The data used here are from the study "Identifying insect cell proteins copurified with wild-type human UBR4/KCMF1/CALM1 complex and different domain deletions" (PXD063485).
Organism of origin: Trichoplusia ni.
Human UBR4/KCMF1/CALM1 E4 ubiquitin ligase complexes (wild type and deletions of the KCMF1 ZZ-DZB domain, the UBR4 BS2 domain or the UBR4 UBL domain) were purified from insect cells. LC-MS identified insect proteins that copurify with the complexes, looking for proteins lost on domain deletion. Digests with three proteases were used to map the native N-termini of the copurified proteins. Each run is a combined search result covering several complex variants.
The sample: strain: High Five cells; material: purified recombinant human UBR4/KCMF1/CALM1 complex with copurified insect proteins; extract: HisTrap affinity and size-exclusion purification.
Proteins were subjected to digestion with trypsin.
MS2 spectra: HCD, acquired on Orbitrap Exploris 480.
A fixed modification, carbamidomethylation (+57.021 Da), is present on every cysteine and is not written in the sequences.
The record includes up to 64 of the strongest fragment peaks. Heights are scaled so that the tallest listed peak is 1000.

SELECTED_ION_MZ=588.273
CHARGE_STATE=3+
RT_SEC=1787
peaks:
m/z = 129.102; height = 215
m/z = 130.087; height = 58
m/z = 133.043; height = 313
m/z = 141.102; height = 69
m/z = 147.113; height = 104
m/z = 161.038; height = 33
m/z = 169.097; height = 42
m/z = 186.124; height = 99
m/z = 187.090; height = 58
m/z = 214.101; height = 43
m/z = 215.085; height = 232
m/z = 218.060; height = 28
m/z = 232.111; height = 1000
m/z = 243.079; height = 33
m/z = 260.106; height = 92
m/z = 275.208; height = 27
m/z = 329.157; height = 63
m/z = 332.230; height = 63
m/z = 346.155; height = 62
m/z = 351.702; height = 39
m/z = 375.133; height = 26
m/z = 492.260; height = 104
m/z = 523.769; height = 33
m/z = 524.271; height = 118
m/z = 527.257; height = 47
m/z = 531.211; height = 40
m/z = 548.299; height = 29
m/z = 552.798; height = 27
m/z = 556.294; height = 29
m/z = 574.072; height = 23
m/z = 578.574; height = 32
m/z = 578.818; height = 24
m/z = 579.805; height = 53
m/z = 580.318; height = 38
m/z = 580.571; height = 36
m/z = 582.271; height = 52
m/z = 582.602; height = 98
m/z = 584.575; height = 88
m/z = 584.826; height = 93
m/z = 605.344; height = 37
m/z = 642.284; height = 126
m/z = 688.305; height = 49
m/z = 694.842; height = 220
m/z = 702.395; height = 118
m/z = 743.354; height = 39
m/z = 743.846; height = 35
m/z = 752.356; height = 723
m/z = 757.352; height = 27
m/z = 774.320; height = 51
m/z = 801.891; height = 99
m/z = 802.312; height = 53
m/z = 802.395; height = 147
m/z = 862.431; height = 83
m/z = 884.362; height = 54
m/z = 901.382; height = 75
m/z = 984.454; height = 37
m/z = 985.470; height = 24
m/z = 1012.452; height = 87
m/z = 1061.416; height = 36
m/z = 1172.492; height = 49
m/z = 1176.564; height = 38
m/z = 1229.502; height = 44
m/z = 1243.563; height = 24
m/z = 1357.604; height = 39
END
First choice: CVDGRPTDCPLCGKK - confident
Modifications: only the fixed ones; Bond coverage: 10 of 14; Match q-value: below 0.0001; Observed mass: 1761.797 Da
Annotated peaks: y1-H2O at 129.102; y1-NH3 at 130.087; a1 at 133.043; y1 at 147.113; internal GK at 186.124; internal CG at 218.060; a2 at 232.111; b2 at 260.106; y2 at 275.208; internal DGR at 329.157; y3 at 332.230; internal CGK at 346.155; y6++ at 351.702; b3 at 375.133; y4 at 492.260; b9++ at 531.211; internal PLCGK at 556.294; precursor-H2O+++ at 582.271; precursor-NH3+++ at 582.602; y5 at 605.344; y12++ at 694.842; y6 at 702.395; y13-H2O++ at 743.354; y13-NH3++ at 743.846; y13++ at 752.356; y14++ at 801.891; y14++ isotope at 802.395; y7 at 862.431; b8-NH3 at 884.362; b8 at 901.382; b9 at 1061.416